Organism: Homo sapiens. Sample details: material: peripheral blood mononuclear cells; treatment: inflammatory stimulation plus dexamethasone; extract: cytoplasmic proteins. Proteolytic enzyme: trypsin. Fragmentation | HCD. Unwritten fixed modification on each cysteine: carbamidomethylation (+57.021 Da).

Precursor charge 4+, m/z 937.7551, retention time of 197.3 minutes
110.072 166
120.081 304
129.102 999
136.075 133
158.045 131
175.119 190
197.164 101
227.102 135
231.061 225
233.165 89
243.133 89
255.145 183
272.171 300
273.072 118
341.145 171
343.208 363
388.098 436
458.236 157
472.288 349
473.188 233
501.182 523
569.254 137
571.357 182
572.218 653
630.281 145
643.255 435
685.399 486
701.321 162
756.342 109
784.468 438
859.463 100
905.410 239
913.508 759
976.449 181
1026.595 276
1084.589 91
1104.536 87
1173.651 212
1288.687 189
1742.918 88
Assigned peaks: 913.508 [y8], 685.399 [y6], 784.468 [y7], 472.288 [y4], 120.081 [F immonium], 272.171 [y2], 1026.595 [y9], 175.119 [y1], 1288.687 [y11], 255.145 [y2-NH3], 571.357 [y5], 341.145 [int. PEN], 110.072 [H immonium], 569.254 [int. PENLD], 227.102 [int. PE], 1084.589 [b9], 243.133 [int. IE]
Match: KIEEQLTLEKLHEWTKPENLDFIEVNVSLPR, high, 90%
Modifications: none | Mass error: +0.8 ppm | Bonds covered: 10 of 30 | Species: Homo sapiens | Neutral mass: 3746.991 Da | Residues whose order the peaks leave open: K1-E9, K10-L20, D21-F22, S28-L29